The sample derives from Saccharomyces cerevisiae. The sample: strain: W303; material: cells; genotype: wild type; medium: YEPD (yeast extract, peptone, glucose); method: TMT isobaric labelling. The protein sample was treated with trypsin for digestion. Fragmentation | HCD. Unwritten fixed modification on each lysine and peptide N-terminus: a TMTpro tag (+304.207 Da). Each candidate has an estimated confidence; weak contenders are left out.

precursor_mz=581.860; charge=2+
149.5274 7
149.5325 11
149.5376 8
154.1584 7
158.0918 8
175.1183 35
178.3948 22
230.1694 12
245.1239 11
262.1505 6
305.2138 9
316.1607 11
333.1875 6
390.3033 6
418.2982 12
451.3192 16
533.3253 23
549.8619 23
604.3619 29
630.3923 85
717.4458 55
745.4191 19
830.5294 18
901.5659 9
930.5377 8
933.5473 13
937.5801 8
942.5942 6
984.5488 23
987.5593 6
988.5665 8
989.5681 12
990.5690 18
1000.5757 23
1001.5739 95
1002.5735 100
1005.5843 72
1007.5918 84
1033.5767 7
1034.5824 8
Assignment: LDAIIASR
Posterior probability: 99%
Other possibilities: n/a
Modifications: only the fixed ones | Elemental formula: C45[13C]7H92N12[15N]2O15 | Explained intensity: 36% | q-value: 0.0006 | From protein: F-actin capping regulator BSP1 (BSP1, Q06604) | Position in protein: 512-519
Peak assignments: {"158.0918": "y1-NH3", "175.1183": "y1", "245.1239": "y2-NH3", "262.1505": "y2", "305.2138": "whole tag", "316.1607": "y3-NH3", "333.1875": "y3", "390.3033": "a1", "418.2982": "b1", "533.3253": "b2", "604.3619": "b3", "630.3923": "y6", "717.4458": "b4", "745.4191": "y7", "830.5294": "b5", "901.5659": "b6"}